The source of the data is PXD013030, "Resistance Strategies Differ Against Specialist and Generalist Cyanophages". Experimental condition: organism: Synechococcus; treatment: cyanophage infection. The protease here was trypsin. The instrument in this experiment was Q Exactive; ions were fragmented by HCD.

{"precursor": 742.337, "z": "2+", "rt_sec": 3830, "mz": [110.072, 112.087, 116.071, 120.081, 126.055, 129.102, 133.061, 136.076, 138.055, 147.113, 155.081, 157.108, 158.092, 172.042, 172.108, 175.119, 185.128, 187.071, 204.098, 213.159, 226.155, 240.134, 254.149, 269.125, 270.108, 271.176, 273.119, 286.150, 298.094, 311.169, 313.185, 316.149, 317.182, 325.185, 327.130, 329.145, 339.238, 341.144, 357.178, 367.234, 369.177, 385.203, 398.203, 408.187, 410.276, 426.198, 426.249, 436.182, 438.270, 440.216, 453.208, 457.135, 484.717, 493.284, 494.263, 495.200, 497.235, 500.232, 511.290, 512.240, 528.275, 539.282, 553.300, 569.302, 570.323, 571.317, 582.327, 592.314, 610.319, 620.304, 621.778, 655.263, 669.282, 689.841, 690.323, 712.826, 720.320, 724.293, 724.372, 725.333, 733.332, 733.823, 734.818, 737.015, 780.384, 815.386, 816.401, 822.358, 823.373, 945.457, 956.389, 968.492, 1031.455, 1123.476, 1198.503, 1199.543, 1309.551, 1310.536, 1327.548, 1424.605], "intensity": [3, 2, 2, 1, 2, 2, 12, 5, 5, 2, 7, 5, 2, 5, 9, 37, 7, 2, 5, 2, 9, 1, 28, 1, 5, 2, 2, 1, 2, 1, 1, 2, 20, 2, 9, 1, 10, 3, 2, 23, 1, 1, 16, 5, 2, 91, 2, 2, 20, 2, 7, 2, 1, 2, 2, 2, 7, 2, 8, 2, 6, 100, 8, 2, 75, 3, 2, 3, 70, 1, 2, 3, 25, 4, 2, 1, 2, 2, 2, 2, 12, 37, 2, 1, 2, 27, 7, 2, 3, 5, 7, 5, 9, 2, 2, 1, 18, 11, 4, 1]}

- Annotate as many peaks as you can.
  175.119 [y(1)] | 733.823 [prec-17(2+)] | 815.386 [b(7)] | 669.282 [y(5)] | 1309.551 [b(11)] | 733.332 [prec-18(2+)] | 1310.536 [y(11)-17] | 1031.455 [b(9)] | 453.208 [y(3)] | 956.389 [y(8)] | 528.275 [b(4)] | 157.108 [y(1)-18] | 136.076 [imm(Y)] | 1327.548 [y(11)] | 436.182 [y(3)-17] | 273.119 [y(2)-17] | 112.087 [imm(R-17)] | 1198.503 [y(10)] | 158.092 [y(1)-17] | 269.125 [b(2)-17] | 286.150 [b(2)]

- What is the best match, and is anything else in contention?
  - RELEATDSEYDR 99%

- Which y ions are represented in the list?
  y1, y3, y5, y8, y10 and y11.

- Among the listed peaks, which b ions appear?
  b2, b4, b7, b9 and b11.

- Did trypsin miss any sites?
  1: after R1.

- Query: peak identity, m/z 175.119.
  For m/z 175.119, the assignment is y(1): the last residue (R), charge 1+.